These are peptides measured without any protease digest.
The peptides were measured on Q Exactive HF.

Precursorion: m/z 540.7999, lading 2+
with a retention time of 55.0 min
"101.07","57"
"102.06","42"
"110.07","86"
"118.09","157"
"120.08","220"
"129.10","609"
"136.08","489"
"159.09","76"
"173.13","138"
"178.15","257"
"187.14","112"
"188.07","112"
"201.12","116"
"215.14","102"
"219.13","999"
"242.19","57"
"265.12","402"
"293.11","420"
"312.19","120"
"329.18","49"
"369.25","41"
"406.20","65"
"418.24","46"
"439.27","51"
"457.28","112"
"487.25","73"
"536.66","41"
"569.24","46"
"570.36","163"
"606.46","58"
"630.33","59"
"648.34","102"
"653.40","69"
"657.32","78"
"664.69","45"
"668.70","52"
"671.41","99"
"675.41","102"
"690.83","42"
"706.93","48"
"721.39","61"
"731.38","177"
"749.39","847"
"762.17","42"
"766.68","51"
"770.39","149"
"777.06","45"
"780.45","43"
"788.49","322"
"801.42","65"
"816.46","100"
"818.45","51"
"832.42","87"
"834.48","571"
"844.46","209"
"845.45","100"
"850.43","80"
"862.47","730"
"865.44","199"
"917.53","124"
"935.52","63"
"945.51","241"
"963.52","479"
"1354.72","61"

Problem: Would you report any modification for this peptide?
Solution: No modification to report.

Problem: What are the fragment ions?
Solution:
mz,ion
118.09,y1
219.13,y2
675.41,y6
788.49,y7
917.53,y8
293.11,b2
406.20,b3
648.34,b5
749.39,b6
862.47,b7
963.52,b8
201.12,y2-H2O
630.33,b5-H2O
731.38,b6-H2O
844.46,b7-H2O
845.45,b7-NH3
945.51,b8-H2O
265.12,a2
721.39,a6
834.48,a7
935.52,a8
187.14,TI-CO internal
215.14,TI internal
242.19,LK internal
329.18,NTI internal
457.28,LKNT internal
102.06,immonium E
136.08,immonium Y

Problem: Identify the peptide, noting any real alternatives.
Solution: YELKNTITV 0.99

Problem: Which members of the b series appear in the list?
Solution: b2, b3, b5, b6, b7 and b8.